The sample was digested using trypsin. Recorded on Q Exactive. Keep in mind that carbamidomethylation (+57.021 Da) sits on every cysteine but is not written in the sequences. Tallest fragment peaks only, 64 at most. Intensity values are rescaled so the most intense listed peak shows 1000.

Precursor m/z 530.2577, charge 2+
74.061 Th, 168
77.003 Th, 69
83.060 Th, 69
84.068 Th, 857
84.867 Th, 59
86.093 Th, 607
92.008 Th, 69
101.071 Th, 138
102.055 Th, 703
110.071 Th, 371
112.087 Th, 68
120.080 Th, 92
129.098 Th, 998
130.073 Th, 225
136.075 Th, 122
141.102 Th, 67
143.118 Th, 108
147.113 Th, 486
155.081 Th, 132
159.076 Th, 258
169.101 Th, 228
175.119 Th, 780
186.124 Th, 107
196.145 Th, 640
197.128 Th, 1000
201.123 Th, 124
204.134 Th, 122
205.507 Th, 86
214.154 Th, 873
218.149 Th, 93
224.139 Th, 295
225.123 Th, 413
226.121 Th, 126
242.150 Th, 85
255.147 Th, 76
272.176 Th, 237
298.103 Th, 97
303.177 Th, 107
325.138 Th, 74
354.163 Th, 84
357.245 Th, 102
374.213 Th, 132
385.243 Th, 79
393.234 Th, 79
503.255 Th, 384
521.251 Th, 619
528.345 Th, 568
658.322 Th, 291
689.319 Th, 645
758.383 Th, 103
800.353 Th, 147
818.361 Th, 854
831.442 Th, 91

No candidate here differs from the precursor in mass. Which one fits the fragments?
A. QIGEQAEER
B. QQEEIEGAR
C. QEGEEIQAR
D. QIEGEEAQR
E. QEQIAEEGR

Best fit: D

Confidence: secure, 99%
Marked peaks: 175.119 y1, 303.177 y2, 374.213 y3, 503.255 y4, 689.319 y6, 818.361 y7, 242.150 b2, 800.353 y7-H2O, 224.139 b2-H2O, 225.123 b2-NH3, 354.163 b3-NH3, 101.071 a1, 214.154 a2, 521.251 precursor-H2O^2, 102.055 immonium E, 112.087 immonium R-NH3